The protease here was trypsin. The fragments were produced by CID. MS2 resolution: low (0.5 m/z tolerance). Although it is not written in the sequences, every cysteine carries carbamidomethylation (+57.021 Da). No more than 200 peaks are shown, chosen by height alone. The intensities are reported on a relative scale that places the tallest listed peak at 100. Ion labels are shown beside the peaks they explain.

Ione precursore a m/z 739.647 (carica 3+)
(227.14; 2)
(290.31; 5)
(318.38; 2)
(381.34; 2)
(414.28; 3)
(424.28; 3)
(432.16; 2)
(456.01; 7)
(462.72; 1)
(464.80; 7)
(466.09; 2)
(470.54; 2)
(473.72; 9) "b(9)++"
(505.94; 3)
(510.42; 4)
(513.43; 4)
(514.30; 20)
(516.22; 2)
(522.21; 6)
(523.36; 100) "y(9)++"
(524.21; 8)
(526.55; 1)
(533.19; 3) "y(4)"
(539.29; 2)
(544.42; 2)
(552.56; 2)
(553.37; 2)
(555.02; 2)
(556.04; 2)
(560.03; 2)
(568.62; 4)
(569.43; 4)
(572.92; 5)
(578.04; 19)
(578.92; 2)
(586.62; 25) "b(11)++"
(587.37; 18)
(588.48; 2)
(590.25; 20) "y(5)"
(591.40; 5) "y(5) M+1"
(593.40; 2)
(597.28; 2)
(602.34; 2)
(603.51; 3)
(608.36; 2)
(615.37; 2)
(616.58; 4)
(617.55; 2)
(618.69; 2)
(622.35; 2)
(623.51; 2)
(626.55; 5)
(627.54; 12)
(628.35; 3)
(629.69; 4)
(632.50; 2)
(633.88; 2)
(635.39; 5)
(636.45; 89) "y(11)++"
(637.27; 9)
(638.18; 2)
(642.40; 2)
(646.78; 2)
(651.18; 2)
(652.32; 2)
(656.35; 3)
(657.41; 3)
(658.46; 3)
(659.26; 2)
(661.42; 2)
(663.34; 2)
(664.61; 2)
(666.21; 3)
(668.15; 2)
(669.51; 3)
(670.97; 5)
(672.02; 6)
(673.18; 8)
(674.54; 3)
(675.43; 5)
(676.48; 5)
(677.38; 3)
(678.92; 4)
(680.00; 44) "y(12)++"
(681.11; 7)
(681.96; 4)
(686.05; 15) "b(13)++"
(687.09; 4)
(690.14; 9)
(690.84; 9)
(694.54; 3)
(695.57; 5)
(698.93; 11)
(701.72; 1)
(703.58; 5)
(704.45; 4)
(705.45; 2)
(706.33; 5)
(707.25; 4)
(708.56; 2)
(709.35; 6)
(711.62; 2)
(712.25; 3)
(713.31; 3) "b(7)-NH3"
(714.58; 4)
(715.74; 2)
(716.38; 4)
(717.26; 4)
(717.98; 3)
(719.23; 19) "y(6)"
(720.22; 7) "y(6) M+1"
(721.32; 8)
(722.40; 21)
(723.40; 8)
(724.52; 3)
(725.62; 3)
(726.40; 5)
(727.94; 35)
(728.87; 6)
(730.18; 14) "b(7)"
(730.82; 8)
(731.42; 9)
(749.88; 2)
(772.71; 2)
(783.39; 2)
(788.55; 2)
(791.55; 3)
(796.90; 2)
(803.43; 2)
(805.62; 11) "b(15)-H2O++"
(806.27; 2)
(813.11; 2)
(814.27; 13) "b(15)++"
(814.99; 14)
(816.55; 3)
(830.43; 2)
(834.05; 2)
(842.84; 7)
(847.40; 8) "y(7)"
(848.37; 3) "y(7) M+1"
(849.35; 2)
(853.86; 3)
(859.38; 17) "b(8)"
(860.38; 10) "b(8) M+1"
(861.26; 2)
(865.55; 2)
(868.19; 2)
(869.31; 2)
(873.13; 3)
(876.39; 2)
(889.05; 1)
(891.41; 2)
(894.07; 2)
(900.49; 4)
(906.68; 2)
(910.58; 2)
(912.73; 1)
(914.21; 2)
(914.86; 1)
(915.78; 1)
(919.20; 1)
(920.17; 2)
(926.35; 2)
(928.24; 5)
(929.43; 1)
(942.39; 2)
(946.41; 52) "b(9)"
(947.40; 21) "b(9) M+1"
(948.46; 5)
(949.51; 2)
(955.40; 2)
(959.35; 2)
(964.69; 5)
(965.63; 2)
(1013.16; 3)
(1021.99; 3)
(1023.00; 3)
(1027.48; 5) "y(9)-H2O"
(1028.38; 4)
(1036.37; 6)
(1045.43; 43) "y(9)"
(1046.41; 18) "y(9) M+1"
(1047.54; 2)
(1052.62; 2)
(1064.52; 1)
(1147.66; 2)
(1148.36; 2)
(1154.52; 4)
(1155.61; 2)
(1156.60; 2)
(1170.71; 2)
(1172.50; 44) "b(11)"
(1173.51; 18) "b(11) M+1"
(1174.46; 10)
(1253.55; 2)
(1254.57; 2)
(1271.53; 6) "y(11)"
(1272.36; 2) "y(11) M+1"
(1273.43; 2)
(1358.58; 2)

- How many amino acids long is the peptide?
  The peptide is 20 residues long.

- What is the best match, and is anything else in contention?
  #1 GRENESGESPEPTQEGNEDR (prob. 99%)

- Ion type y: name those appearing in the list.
  y4, y5, y6, y7, y9, y11 and y12.